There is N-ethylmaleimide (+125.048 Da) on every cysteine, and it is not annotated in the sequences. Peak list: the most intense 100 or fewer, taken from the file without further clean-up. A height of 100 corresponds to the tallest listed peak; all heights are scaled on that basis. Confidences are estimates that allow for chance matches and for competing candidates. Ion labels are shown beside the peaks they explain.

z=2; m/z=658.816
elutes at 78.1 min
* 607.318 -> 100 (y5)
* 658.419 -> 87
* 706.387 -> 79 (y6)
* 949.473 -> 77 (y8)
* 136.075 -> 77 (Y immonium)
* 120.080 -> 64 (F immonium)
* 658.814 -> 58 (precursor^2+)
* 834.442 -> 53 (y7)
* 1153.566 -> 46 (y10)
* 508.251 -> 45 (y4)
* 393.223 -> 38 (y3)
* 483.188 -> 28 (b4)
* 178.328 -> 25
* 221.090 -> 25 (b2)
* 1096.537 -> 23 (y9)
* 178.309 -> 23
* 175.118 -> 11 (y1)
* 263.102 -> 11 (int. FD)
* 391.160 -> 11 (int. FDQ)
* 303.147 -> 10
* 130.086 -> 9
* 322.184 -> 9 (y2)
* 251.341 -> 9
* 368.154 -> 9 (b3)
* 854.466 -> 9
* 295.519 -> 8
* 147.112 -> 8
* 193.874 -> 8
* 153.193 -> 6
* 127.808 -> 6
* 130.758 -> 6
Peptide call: YGFDQVVDAFR
Match confidence: near certain, 99%
Chemical formula: C61H85N15O18 | Calculated mass: 1315.6197 Da | Bond coverage: 10 of 10 | Precursor neutral mass: 1315.617 Da | Residues whose order the peaks leave open: none

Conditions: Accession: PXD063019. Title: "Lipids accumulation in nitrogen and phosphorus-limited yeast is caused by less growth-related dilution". The study covers Yarrowia lipolytica and Rhodotorula toruloides. Recorded for this sample: strain: IFO0880; material: cells; method: label-free data-dependent acquisition, Orbitrap Fusion Lumos. Proteins were proteolysed with trypsin. Spectra were acquired by HCD fragmentation.